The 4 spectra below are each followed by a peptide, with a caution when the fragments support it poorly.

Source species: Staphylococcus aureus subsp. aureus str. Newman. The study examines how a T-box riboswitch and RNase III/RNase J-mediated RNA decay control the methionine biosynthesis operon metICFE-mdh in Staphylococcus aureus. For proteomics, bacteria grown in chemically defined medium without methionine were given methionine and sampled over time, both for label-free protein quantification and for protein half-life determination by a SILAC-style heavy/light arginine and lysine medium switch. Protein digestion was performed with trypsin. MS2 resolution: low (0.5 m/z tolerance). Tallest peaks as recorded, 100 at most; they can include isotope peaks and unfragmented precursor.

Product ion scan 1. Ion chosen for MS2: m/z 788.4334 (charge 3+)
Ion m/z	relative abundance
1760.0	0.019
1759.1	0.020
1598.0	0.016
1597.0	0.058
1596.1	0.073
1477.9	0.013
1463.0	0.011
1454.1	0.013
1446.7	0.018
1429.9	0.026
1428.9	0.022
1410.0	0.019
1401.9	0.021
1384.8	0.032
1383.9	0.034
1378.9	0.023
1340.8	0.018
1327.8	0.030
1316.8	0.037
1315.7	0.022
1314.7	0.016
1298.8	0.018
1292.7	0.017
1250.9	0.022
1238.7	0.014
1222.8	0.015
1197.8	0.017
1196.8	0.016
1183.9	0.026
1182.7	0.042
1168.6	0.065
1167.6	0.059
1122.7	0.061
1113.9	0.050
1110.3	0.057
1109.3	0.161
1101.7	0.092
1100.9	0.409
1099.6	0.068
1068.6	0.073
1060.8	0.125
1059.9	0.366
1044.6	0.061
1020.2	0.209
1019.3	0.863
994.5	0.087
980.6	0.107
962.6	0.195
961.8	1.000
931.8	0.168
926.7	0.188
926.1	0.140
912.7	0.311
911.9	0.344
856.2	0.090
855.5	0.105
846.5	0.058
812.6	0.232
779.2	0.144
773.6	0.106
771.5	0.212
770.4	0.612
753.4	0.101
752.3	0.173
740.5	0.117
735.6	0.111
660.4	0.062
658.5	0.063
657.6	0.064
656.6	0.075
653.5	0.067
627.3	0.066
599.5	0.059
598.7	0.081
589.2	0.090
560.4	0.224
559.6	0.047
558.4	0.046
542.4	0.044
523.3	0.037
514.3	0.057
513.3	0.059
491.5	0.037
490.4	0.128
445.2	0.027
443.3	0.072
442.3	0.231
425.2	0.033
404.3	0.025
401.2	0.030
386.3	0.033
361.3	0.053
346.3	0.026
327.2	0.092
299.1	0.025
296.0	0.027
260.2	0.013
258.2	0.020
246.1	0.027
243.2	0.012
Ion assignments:
y2+ +VK 246.1
y4+ +PV 442.3
y9+ 980.6
y11+ +TD 1196.8
y11++ 598.7
y12++ +D 656.6
y16++ 812.6
y18++ +NI 926.1
y19++ +W 1019.3
y20++ +Y 1100.9
b2+ +[Delta:H(2)C(2)]-HY 327.2
b3+ +W 513.3
b4+ +N 627.3
b5+ +I 740.5
b10+ 1167.6
b13++ +TDR 770.4
b15++ +GL 855.5
b16++ +L 911.9
b17++ +V 961.8
b19++ +PV 1059.9
b20++ +V 1109.3
y4-NH3+ 425.2
b15-H2O++ 846.5
a2+ 299.1
y4+ isotope 443.3
ID: [Delta:H(2)C(2)]-HYWNIGIAADTDRGLLVPVVK, fairly confident
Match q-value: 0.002
Protein match: Dihydrolipoyllysine-residue acetyltransferase component of pyruvate dehydrogenase complex (pdhC, Q59821)
Species: Staphylococcus aureus
Order not shown by the fragments: G6-A9, T11-D12, G14-L15, P18-V19

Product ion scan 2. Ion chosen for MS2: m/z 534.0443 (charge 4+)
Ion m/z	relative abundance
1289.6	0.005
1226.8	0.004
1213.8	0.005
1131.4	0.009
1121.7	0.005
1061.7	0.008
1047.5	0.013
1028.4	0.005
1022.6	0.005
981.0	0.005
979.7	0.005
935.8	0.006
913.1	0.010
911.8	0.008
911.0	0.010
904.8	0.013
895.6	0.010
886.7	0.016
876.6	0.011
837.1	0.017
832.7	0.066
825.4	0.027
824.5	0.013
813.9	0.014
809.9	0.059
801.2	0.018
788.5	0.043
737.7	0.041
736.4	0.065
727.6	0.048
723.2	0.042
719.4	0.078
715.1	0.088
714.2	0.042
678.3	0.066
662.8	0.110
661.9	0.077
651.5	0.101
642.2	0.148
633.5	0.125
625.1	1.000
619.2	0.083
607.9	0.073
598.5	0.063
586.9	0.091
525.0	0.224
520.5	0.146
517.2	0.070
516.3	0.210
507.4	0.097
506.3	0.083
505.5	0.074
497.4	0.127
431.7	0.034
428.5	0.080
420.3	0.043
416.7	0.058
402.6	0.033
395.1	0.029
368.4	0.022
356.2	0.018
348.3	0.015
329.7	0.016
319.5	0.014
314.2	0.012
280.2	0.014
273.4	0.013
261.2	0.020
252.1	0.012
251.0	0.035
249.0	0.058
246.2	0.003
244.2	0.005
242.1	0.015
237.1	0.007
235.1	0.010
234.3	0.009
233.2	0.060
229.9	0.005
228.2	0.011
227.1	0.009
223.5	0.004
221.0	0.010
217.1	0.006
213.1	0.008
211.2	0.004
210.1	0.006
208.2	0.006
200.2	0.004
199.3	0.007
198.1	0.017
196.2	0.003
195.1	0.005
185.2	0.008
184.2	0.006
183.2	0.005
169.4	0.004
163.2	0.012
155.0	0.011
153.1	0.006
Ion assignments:
y4+ 497.4
y7+ +GSF 788.5
y7++ 395.1
y12++ 651.5
b4+ 507.4
b6+ +PD 719.4
b7+ +L 832.7
b9++ +PT 516.3
ID: R[Label:13C(6)15N(4)]LNLPDLPTTTIGSFPQSR[Label:13C(6)15N(4)], tentative

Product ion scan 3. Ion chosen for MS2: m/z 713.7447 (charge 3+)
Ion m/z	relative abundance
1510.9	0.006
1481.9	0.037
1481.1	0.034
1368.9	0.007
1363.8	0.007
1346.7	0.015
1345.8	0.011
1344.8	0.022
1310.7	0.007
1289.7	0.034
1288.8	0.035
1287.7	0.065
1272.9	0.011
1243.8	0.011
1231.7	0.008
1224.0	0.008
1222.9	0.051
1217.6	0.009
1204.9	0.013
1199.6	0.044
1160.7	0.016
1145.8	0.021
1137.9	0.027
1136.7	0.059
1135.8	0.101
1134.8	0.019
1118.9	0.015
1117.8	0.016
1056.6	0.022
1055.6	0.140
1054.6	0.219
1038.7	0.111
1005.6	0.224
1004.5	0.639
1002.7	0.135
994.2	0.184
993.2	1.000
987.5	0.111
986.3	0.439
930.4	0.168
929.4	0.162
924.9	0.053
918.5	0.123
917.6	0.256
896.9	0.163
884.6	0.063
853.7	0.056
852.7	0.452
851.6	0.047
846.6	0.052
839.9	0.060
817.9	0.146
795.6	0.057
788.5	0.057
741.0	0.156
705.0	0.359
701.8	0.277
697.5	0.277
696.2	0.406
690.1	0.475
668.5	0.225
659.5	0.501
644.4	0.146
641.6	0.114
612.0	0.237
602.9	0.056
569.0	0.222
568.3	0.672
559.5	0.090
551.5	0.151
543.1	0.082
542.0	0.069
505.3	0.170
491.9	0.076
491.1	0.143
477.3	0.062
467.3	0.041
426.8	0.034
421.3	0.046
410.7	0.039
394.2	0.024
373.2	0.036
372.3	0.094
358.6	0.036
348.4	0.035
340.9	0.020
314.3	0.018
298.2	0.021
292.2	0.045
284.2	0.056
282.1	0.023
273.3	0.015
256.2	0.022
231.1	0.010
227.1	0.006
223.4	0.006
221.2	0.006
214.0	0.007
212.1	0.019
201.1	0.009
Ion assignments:
y3+ +GK[Label:13C(6)15N(2)]K[Label:13C(6)15N(2)] 348.4
y6+ +PTL 659.5
y7+ +K[Label:13C(6)15N(2)] 795.6
y8+ +G 852.7
y8++ 426.8
y9+ +W 1038.7
y10+ +P 1135.8
y10++ 568.3
y11+ +S 1222.9
y11++ 612.0
y15++ 817.9
y17++ +GR[Label:13C(6)15N(4)] 929.4
y18++ +I 986.3
y19+++ +P 690.1
b3+ +API 282.1
b5+ +GR[Label:13C(6)15N(4)] 505.3
b9+ 917.6
b10+ +S 1004.5
b11++ +P 551.5
b12+ +W 1287.7
b12++ 644.4
b13+ +G 1344.8
b14++ +K[Label:13C(6)15N(2)] 741.0
b17++ +PTL 896.9
b19++ +GK[Label:13C(6)15N(2)] 993.2
y6-H2O+ 641.6
y10-H2O++ 559.5
y11-H2O++ 602.9
y12-H2O++ 668.5
a5+ 477.3
y8+ isotope 853.7
b9+ isotope 918.5
b10+ isotope 1005.6
y10+ isotope 1136.7
y11+ isotope 1224.0
b12+ isotope 1288.8
b13+ isotope 1345.8
ID: APIGR[Label:13C(6)15N(4)]PSPMSPWGK[Label:13C(6)15N(2)]PTLGK[Label:13C(6)15N(2)]K[Label:13C(6)15N(2)], confident
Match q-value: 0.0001
Protein match: Large ribosomal subunit protein uL2 (rplB, A6QJ89)
Species: Staphylococcus aureus
Order not shown by the fragments: G4-R5, P6-M9, P15-L17, G18-K19

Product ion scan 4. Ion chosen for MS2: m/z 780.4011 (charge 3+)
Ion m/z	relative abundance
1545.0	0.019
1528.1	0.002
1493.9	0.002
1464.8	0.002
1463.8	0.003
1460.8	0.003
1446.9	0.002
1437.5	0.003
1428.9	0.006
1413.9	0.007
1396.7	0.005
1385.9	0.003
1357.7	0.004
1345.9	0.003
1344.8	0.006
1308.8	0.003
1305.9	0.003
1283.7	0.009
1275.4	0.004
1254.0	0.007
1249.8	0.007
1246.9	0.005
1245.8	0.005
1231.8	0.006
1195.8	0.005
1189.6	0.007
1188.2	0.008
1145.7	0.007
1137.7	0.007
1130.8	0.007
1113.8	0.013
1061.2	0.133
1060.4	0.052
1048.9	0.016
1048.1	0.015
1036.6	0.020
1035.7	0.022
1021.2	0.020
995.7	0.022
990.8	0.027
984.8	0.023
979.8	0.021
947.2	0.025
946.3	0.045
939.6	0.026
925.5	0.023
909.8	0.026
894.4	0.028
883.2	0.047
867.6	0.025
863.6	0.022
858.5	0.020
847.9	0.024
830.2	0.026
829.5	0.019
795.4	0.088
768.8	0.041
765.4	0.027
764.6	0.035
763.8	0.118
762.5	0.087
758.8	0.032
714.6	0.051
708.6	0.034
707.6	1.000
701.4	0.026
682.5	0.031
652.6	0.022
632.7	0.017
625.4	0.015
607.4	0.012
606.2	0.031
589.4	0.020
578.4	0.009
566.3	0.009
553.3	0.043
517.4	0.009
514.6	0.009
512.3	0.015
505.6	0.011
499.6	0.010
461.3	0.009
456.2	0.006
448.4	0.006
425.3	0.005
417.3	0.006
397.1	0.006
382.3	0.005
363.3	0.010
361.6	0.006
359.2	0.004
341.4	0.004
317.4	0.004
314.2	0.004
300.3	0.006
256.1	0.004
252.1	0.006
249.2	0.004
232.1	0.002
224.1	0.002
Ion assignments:
y5+ 553.3
y7+ +LE 795.4
y9+ +TV 995.7
b7+ 682.5
b15-H2O++ 763.8
b20-H2O++ 1035.7
ID: IIGIDLGTTNSC[Carbamidomethyl]VTVLEGDEPK[Label:13C(6)15N(2)], fairly confident
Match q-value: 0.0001
Protein match: Chaperone protein DnaK (dnaK, A6QHC3)
Species: Staphylococcus aureus
Order not shown by the fragments: I1-G7, T8-V13, T14-V15, L16-E17, G18-K22